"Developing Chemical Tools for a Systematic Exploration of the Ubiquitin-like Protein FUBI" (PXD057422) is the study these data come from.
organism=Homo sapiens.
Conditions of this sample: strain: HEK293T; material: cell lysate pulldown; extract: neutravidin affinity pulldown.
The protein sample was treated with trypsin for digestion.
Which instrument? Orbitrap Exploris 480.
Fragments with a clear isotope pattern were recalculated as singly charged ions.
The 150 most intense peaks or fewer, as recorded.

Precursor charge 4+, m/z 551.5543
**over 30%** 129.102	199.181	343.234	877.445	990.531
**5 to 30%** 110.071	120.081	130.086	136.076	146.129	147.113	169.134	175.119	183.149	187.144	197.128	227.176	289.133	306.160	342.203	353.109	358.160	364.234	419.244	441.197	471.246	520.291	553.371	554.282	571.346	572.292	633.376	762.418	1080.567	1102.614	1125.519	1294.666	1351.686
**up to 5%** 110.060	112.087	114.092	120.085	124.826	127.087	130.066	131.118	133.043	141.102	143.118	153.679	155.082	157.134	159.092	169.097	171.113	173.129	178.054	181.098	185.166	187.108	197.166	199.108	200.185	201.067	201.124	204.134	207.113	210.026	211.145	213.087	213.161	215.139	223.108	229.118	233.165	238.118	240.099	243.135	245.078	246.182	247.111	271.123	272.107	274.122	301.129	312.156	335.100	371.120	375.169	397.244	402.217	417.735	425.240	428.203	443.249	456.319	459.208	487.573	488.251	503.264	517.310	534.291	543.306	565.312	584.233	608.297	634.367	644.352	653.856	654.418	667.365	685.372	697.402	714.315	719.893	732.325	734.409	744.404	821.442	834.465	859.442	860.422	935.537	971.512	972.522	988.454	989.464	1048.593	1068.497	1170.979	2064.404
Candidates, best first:
1. LLHYLGHVM[Oxidation]VN[Deamidated]GPTTPIPVK (very likely)
Mods: oxidation on M9 and deamidation on N11 | Formula: C102H163N25O27S | Monoisotopic mass: 2202.1871 Da | Mass error: +0.5 ppm | Bond coverage: 13 of 19 | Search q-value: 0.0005 | Order not fixed by the main ion series: Y4-G6, V8-M9, V10-N11, P13-T14
Peak assignments: 110.071 -> H immonium; 129.102 -> y1-H2O; 130.086 -> y1-NH3; 136.076 -> Y immonium; 147.113 -> y1; 199.181 -> a2; 200.185 -> a2 iso1; 227.176 -> b2; 246.182 -> y2; 343.234 -> y3; 364.234 -> b3; 417.735 -> b7²⁺; 456.319 -> y4; 553.371 -> y5; 654.418 -> y6; 685.372 -> y13²⁺; 697.402 -> b6; 834.465 -> b7; 1080.567 -> b9; 1294.666 -> b11; 1351.686 -> b12